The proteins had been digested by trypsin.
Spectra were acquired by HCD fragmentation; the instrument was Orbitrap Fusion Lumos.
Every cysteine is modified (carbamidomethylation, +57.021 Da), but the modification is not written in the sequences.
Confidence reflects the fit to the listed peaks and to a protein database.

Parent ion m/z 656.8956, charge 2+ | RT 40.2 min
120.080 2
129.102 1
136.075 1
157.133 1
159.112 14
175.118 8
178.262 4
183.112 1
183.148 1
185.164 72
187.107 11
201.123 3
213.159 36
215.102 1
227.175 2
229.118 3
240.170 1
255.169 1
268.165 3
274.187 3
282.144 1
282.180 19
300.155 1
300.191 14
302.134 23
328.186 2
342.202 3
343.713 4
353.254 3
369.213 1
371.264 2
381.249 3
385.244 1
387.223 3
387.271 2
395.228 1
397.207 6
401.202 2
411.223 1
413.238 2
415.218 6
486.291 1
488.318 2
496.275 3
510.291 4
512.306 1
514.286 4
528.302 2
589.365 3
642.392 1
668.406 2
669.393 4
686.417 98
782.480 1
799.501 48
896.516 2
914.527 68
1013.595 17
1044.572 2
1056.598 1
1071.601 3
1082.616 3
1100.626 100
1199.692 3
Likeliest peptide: LVSVDLPTTIVR (0.99)
Modified residues: none
Monoisotopic mass: 1311.7762 Da
Matched intensity: 91%
Bonds covered: 11 of 11
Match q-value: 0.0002
Precursor neutral mass: 1311.777 Da
Order taken from the database: none
Annotated peaks: 1100.626: y(10), 686.417: y(6), 185.164: a(2), 914.527: y(8), 799.501: y(7), 213.159: b(2), 302.134: int SVD, 282.180: b(3)-H2O, 1013.595: y(9), 300.191: b(3), 159.112: int VS-CO, 187.107: int VS, 175.118: y(1), 415.218: int SVDL, 669.393: y(6)-NH3, 514.286: b(5), 343.713: y(6)++, 589.365: y(5), 381.249: b(4)-H2O, 1082.616: y(10)-H2O, 229.118: int DL, 201.123: int DL-CO, 1199.692: y(11), 496.275: b(5)-H2O, 274.187: y(2), 401.202: int VSVD, 668.406: y(6)-H2O, 413.238: int LPTT, 488.318: y(4), 328.186: int VDL, 896.516: y(8)-H2O, 387.271: y(3), 215.102: int VD, 512.306: int PTTIV, 282.144: int PTT-H2O, 300.155: int PTT, 782.480: y(7)-NH3, 486.291: a(5)